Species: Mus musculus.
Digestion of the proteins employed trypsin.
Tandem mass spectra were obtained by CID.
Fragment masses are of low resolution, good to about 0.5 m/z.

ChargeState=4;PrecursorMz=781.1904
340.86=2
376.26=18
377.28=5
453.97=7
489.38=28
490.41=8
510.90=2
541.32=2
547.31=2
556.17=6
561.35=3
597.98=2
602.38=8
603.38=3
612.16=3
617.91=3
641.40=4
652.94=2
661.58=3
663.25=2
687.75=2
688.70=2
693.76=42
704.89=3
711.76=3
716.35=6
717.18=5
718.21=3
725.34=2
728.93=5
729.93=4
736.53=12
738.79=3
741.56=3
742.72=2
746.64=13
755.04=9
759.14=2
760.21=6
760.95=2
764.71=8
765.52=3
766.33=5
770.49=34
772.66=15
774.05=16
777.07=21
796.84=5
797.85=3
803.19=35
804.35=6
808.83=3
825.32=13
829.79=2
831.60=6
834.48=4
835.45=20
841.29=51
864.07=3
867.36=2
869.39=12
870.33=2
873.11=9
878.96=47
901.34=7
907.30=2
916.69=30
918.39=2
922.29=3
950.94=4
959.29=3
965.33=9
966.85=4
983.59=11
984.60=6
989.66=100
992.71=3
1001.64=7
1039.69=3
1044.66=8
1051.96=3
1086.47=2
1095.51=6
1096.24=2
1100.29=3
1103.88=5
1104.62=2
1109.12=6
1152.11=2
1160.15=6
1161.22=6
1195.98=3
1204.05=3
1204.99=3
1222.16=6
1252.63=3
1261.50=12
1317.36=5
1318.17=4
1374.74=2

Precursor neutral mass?
3120.732 Da, found by subtracting 1.00728 from the m/z and multiplying the difference by 4.

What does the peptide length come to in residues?
23 residues.

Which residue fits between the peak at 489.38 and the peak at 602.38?
Gap 113.00: leucine or isoleucine (L/I), residue mass 113.08.

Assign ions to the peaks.
y1: 376.26
y2: 489.38
y2 isotope: 490.41
y3: 602.38
y3 isotope: 603.38
b16 3+: 693.76
y11 2+: 728.93
b11-H2O 2+: 746.64
b18 3+: 774.05
b19 3+: 803.19
b13-H2O 2+: 873.11
y6: 916.69
y7: 1044.66
b18 2+: 1160.15

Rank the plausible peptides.
(+229.16)-FFRPENTTVSTRPSVEQLSNLIK(+229.16)
How sure: 99%

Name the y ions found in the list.
y1, y2, y3, y6, y7 and y11.

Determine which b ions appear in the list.
b16, b18 and b19.

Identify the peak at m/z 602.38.
Peak at m/z 602.38, assigned y3: the last 3 residues (LIK), charge 1+.

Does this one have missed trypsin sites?
No site was missed.